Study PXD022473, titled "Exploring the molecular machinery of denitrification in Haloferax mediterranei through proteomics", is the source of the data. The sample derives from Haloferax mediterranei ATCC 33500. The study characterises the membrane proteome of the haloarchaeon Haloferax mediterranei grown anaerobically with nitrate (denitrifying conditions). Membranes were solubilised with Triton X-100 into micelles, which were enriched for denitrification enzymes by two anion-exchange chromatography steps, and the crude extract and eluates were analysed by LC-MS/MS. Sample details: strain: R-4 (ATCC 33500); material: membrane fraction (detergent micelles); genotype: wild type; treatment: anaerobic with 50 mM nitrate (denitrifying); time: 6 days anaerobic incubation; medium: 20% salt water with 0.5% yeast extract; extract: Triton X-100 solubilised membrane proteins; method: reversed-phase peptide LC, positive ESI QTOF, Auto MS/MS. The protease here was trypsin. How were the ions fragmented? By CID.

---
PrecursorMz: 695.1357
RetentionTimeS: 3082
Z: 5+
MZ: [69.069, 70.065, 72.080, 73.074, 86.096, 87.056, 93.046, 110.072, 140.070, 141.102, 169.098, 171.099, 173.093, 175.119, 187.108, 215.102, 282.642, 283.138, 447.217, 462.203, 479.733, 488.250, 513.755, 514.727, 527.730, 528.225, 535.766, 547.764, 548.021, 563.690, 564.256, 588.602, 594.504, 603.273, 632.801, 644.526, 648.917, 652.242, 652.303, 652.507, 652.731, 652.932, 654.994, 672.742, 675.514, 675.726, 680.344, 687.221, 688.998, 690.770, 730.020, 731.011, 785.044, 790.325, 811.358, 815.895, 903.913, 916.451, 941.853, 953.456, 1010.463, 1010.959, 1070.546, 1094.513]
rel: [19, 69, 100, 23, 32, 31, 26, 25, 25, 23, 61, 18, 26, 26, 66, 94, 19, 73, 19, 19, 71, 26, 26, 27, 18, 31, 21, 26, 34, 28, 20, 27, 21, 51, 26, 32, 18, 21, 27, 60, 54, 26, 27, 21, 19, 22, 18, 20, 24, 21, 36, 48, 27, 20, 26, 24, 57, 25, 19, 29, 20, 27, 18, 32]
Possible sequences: {"VDPGEK[Carbamyl]HTYTIPANVPGTHLYHC[Carbamidomethyl]HYQTHR": "35%", "something unlisted": "65%"}
Precursor neutral mass: 3470.642 Da
Fragment annotation: {"y_1": 175.119, "y_14^2+": 903.913, "y_15^2+": 953.456, "y_16^2+": 1010.463, "y_18^2+": 1094.513, "y_18^3+": 730.020, "b_2": 215.102, "a_2": 187.108, "PAN internal": 283.138, "imm P": 70.065, "imm V": 72.080, "imm L/I": 86.096, "imm N": 87.056, "imm H": 110.072, "y_16^2+ M+1": 1010.959}